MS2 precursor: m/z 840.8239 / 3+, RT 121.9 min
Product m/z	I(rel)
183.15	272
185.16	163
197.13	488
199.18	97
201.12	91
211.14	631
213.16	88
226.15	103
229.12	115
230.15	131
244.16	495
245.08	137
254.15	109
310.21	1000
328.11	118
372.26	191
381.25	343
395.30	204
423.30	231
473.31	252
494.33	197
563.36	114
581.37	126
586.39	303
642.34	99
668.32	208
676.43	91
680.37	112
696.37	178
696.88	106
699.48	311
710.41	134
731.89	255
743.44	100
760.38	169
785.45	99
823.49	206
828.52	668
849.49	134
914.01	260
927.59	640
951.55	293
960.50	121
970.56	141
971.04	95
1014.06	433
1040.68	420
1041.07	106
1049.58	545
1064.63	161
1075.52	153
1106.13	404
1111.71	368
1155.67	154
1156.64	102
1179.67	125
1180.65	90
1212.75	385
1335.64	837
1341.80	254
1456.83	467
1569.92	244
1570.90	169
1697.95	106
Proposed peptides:
#1 LPVIASLEQLDETALVEILTKPK (secure, 98%)
Monoisotopic mass: 2519.4462 Da | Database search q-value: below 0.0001 | Source protein: ATP-dependent Clp protease ATP-binding subunit ClpX (clpX, A0ABM5LZN5) | Position in protein: 302-324 | Measured neutral mass: 2519.450 Da | Residues the ladder does not order: L1-P2, P22-K23
Assigned peaks: 244.16 (y2), 372.26 (y3), 473.31 (y4), 586.39 (y5), 699.48 (y6), 828.52 (y7), 927.59 (y8), 1040.68 (y9), 1111.71 (y10), 1212.75 (y11), 1341.80 (y12), 1456.83 (y13), 1569.92 (y14), 785.45 (y14++), 1697.95 (y15), 849.49 (y15++), 914.01 (y16++), 970.56 (y17++), 1014.06 (y18++), 1049.58 (y19++), 1106.13 (y20++), 1155.67 (y21++), 211.14 (b2), 310.21 (b3), 423.30 (b4), 494.33 (b5), 581.37 (b6), 823.49 (b8), 951.55 (b9), 1064.63 (b10), 1179.67 (b11), 226.15 (y2-H2O), 1041.07 (y19-NH3++), 563.36 (b6-H2O), 676.43 (b7-H2O), 183.15 (a2), 395.30 (a4), 185.16 (int VI-CO), 197.13 (int PV), 201.12 (int SL), 213.16 (int VI), 229.12 (int LD), 230.15 (int TK), 245.08 (int DE), 381.25 (int PVIA)

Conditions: The specimen is from Bacillus atrophaeus ATCC 9372. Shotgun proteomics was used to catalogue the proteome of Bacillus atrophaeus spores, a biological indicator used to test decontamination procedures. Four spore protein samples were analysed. Conditions of this sample: strain: ATCC 9372; material: spores; extract: SDS-PAGE single band, trypsin digest. Cleaved with trypsin. Source instrument: Q Exactive HF.